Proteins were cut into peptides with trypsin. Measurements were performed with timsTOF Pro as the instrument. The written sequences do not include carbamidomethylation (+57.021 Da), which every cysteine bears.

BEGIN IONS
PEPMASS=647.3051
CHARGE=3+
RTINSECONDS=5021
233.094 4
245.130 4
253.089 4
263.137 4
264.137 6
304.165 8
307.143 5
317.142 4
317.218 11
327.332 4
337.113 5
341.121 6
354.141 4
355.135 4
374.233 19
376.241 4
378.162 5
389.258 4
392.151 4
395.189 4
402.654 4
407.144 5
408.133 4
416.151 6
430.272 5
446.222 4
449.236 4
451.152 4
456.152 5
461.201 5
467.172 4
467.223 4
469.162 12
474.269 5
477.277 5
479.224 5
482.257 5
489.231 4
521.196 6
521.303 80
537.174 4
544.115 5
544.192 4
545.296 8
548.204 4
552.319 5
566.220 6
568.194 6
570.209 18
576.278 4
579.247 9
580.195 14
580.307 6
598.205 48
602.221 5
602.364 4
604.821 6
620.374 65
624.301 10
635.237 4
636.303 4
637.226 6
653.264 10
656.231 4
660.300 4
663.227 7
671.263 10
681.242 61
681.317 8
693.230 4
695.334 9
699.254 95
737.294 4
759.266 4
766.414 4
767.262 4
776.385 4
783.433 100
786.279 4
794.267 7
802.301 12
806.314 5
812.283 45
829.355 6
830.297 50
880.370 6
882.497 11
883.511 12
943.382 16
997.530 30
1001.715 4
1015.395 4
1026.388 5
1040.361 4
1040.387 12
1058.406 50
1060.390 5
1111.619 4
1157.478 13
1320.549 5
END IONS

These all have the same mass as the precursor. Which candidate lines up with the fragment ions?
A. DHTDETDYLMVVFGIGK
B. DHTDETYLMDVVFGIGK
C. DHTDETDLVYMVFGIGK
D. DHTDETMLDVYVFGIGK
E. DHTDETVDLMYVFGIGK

The answer is D. b and y ions matched in the spectrum: 10 for A, 10 for B, 10 for C, 18 for D and 13 for E.

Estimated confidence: near certain
Assigned peaks:
233.094,int TM
245.130,int ML
253.089,b2
263.137,int VY
304.165,int VFG
317.218,y3
341.121,b6-H2O(2+)
354.141,b3
374.233,y4
378.162,int DVY
451.152,b4-H2O
461.201,int TMLD
467.223,int YVFG
469.162,b4
521.303,y5
570.209,a5
579.247,b10(2+)
580.195,b5-H2O
598.205,b5
620.374,y6
671.263,a6
681.242,b6-H2O
699.254,b6
766.414,y7-NH3
783.433,y7
802.301,a7
812.283,b7-H2O
830.297,b7
882.497,y8
943.382,b8
997.530,y9
1040.387,b9-H2O
1058.406,b9
1157.478,b10
1320.549,b11